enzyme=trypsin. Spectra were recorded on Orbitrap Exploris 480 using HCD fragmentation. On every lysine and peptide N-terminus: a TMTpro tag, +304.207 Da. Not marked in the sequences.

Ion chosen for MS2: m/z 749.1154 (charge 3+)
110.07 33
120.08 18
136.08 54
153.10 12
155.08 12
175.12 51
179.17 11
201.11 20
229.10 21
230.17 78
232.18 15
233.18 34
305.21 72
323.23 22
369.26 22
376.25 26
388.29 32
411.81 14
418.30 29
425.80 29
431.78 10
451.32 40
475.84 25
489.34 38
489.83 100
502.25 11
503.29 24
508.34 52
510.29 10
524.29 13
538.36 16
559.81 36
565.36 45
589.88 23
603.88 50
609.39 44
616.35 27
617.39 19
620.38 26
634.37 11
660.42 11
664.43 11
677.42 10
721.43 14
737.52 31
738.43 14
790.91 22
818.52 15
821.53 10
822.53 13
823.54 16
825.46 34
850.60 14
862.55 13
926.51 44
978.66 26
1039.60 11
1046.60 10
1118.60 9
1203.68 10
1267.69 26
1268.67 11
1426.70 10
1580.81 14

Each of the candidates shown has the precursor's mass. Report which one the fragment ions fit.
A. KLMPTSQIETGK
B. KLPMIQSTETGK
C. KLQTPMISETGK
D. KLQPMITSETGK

Answer: D

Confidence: high
Explained peaks:
ion	m/z
y1+	451.32
y2+	508.34
y3+	609.39
y4+	738.43
y5+	825.46
y6+	926.51
y7+	1039.60
y9+	1267.69
b1+	737.52
b1++	369.26
b2+	850.60
b2++	425.80
b3+	978.66
b3++	489.83
b4++	538.36
b5++	603.88
b6++	660.42
intact tag	305.21